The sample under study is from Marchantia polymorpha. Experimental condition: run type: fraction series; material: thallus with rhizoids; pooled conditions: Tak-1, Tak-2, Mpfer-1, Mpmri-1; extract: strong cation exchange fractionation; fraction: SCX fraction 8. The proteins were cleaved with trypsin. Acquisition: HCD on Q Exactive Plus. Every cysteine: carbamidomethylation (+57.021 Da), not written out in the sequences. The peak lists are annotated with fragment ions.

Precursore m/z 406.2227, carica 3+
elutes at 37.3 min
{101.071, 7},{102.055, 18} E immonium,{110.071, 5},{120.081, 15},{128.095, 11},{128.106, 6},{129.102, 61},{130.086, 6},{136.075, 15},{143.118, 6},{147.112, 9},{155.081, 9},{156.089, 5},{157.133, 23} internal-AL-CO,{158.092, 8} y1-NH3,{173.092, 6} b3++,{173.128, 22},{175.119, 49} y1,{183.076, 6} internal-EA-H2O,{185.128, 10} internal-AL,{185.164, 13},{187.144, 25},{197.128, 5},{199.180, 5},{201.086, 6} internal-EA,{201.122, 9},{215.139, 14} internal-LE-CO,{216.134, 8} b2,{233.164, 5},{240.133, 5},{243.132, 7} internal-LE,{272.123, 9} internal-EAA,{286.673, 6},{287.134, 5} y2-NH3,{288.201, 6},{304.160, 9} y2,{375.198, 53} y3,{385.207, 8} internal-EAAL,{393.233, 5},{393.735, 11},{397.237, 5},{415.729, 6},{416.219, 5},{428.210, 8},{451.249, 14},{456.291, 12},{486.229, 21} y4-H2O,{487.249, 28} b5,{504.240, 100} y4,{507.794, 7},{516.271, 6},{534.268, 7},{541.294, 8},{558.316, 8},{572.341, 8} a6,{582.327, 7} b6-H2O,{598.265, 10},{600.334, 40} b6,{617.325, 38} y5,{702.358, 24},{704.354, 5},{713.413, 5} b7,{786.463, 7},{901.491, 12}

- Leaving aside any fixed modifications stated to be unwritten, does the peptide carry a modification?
  Modifications to report: none.

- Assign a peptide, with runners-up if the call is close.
  SKEAALLEAER
Probability correct: 98%

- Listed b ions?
  b2, b3, b5, b6 and b7.

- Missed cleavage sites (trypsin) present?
  Uncut after K2; total 1.

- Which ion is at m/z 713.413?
  Assignment for m/z 713.413: b7, i.e. the first 7 residues (SKEAALL), charge 1+.